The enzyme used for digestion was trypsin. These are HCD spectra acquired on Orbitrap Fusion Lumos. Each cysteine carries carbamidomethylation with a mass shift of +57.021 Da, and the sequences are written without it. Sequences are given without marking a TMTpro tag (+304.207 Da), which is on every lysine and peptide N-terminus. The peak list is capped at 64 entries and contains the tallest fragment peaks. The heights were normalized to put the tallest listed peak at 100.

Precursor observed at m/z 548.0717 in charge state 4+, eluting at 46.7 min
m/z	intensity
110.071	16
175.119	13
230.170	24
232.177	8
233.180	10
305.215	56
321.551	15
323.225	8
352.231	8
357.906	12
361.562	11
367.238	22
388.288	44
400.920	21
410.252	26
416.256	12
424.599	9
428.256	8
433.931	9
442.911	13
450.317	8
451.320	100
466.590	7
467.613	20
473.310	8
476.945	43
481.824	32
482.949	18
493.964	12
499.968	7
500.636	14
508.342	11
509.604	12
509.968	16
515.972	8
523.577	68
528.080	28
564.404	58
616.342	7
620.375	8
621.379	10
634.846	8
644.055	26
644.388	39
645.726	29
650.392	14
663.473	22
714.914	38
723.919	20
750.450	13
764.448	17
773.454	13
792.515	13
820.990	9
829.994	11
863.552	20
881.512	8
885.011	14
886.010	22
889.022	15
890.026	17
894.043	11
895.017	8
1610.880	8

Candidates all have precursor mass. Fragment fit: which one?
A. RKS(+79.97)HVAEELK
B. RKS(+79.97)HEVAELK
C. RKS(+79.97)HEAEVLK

C
The b and y ions that match come to 2 for A, 4 for B and 8 for C.

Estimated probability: 0.99
Peak assignments: 110.071 [imm(H)] | 305.215 [intact tag] | 442.911 [b(5)^3] | 451.320 [y(1)] | 466.590 [b(6)^3] | 481.824 [b(3)-98^2] | 509.604 [b(7)^3] | 523.577 [prec-98^4] | 564.404 [y(2)] | 650.392 [b(6)-98^2] | 663.473 [y(3)] | 714.914 [b(7)-98^2] | 764.448 [b(8)-98^2] | 792.515 [y(4)] | 820.990 [b(9)-98^2] | 863.552 [y(5)]